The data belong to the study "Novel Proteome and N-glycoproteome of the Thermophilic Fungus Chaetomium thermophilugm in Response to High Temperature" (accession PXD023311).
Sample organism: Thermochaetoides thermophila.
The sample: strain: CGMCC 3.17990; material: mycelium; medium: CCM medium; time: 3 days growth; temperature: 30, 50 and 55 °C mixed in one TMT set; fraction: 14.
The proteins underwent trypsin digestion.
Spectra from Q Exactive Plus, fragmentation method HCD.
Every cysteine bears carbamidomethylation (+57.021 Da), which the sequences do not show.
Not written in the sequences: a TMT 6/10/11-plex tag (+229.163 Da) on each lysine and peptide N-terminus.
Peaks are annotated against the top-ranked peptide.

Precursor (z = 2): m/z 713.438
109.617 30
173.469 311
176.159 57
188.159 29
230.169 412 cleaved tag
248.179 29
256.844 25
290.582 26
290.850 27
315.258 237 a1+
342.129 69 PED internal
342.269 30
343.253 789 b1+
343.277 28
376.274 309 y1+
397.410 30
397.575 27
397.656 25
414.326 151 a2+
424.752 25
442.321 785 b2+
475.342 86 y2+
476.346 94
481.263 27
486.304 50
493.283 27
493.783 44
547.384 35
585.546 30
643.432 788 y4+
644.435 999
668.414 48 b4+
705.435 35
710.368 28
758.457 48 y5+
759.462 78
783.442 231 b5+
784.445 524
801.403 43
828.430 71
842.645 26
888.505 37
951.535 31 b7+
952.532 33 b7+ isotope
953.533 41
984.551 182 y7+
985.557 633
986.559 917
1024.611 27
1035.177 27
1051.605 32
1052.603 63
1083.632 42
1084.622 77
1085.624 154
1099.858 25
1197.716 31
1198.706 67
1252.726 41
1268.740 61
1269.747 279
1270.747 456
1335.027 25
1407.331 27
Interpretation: LVPEDPAVK
Conf.: 0.99
Calculated monoisotopic mass: 1424.8645 Da; Bond coverage: 6 of 8; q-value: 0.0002; Order not fixed by the main ion series: P3-E4, P6-A7